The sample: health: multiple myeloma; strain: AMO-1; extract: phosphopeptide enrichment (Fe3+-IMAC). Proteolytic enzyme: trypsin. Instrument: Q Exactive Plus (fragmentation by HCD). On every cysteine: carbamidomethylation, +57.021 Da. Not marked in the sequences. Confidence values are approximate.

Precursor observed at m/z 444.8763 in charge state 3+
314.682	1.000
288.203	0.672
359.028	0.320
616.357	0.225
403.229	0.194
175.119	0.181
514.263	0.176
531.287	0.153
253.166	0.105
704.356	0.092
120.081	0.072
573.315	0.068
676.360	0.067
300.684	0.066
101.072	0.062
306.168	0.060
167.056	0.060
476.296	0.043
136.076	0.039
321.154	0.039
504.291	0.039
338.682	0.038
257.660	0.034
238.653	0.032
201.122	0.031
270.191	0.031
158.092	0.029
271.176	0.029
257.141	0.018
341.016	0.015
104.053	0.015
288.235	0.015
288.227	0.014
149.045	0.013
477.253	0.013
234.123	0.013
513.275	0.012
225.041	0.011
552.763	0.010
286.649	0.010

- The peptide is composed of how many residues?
  It contains 10 residues.

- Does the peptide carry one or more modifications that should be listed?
  Yes. Modification entry: phosphorylation on S5.

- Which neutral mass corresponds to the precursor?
  Computed: 1331.607 Da. Method: (m/z − 1.00728) × 3.

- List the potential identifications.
  LRSFS(ph)MQDLR, probability 0.95; or LRS(ph)FSMQDLR, probability 0.05
The fragments leave the site open.

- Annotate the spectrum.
  - 288.203: y2
- 403.229: y3
- 175.119: y1
- 514.263: y4-17
- 531.287: y4
- 253.166: b2-17
- 704.356: b6-98
- 120.081: imm. F
- 573.315: b5-98
- 101.072: imm. Q
- 476.296: a4
- 504.291: b4
- 270.191: b2
- 158.092: y1-17
- 271.176: y2-17
- 257.141: y4-18^2+
- 104.053: imm. M
- 513.275: y4-18

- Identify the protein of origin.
  Receptor expression-enhancing protein 4 (REEP4, Q9H6H4), residues 148 to 157.

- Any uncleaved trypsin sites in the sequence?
  1 missed: after R2.

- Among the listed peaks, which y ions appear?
  y1, y2, y3 and y4.